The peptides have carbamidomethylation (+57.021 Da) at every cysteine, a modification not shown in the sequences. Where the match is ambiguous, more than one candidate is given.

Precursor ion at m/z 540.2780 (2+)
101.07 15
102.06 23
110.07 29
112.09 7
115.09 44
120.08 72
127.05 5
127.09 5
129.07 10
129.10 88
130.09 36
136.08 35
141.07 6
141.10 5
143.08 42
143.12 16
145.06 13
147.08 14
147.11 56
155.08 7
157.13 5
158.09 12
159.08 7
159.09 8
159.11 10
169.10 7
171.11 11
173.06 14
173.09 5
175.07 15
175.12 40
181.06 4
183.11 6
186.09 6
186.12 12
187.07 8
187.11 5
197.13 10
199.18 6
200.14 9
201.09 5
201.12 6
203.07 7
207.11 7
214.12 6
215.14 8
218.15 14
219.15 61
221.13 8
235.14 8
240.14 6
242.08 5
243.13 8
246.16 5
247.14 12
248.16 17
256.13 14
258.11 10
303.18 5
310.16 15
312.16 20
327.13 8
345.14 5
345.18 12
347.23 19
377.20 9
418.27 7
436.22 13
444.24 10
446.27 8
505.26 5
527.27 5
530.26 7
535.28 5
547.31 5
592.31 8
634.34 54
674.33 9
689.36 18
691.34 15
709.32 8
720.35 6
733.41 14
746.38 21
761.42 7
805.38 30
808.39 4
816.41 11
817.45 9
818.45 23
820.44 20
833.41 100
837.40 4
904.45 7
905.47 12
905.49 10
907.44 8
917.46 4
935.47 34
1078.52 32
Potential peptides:
1) FVSGPGVSSSR: 0.99
Modified residues: none; Chemical formula: C46H74N14O16; Cleavages seen: 7 of 10; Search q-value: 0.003; Protein: BTB domain-containing protein (Tb11.01.0460, Q384L1); Measured neutral mass: 1078.541 Da
Interpreted peaks:
y1+ +R 175.12
y4+ +SSS 436.22
y5+ +V 535.28
y6+ +G 592.31
y7+ +P 689.36
y7++ 345.18
y8+ +G 746.38
y9+ +S 833.41
b2+ +FV 247.14
y1-NH3+ 158.09
b6-H2O+ 527.27
a2+ 219.15
imm(R-NH3) 112.09
imm(F) 120.08

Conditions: The sample under study is from Trypanosoma brucei. Experimental condition: material: cells; time: bloodstream form. Digest: trypsin. Instrument: Q Exactive. Where isotope peaks gave a fragment's charge, it was converted to its singly charged m/z.